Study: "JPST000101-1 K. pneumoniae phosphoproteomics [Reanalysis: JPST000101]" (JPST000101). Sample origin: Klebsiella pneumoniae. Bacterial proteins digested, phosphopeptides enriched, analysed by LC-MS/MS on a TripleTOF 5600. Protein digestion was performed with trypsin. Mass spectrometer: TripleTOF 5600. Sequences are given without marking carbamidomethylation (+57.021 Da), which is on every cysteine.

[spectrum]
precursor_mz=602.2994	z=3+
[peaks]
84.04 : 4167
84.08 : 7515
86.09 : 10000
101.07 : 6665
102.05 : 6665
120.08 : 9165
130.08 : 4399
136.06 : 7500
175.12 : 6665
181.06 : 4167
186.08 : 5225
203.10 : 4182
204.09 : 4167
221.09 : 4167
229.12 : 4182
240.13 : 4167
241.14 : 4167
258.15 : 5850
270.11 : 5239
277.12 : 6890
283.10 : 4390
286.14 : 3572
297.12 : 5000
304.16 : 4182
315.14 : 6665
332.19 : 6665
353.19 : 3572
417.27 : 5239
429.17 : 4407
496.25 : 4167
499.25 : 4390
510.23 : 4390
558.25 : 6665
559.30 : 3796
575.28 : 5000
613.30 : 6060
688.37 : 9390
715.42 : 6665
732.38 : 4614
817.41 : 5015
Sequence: LAEGQNVEFEIQDGQK
Confidence: good
Lower-ranked matches: -
Elemental formula: C77H121N21O29 | Precursor mass error: +6.9 ppm | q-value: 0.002 | Measured neutral mass: 1803.876 Da | Specificity: one end was not made by the enzyme | Order taken from the database: L1-Q5, V7-F9, Q12-K16
Identified fragments:
m/z 688.37: y6
m/z 120.08: imm(F)
m/z 84.08: imm(K-17)
m/z 613.30: b6
m/z 258.15: y2-17
m/z 817.41: y7
m/z 575.28: y5
m/z 499.25: b5
m/z 84.04: imm(E-18)